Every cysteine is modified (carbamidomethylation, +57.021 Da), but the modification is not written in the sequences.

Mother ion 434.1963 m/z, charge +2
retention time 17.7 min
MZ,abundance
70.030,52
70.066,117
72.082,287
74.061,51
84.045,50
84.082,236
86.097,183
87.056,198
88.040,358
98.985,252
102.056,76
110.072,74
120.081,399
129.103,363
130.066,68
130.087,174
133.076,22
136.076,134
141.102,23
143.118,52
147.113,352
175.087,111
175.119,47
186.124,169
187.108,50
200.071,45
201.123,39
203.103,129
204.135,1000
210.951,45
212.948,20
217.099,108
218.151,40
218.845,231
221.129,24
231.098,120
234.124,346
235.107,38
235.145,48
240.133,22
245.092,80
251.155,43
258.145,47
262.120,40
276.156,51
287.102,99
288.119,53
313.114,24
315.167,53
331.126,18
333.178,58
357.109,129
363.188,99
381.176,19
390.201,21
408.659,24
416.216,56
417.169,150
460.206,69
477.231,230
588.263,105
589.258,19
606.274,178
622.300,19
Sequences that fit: {"NFENSEK": 0.99}
Bond coverage: 5 of 6
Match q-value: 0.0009
Species: Drosophila melanogaster
Order taken from the database: N1-F2
Marked peaks: 147.113: y1, 276.156: y2, 363.188: y3, 477.231: y4, 606.274: y5, 262.120: b2, 129.103: y1-H2O, 130.087: y1-NH3, 258.145: y2-H2O, 460.206: y4-NH3, 588.263: y5-H2O, 245.092: b2-NH3, 87.056: a1, 234.124: a2, 313.114: int. ENS-H2O, 331.126: int. ENS, 84.045: imm. E-H2O, 84.082: imm. K-NH3, 102.056: imm. E, 120.081: imm. F

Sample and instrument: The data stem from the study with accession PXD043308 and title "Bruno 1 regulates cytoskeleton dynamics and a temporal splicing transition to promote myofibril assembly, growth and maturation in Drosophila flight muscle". Species of origin: Drosophila melanogaster. Dissected flight muscle (30 flies per sample) processed with iST kit (trypsin); peptides separated on 25 cm C18 nanoLC column, 100 min gradient; Q Exactive HF, data-dependent top-10 acquisition, label-free. The sample: material: flight muscle. The digestion used trypsin. Fragmentation: HCD; instrument: Q Exactive HF.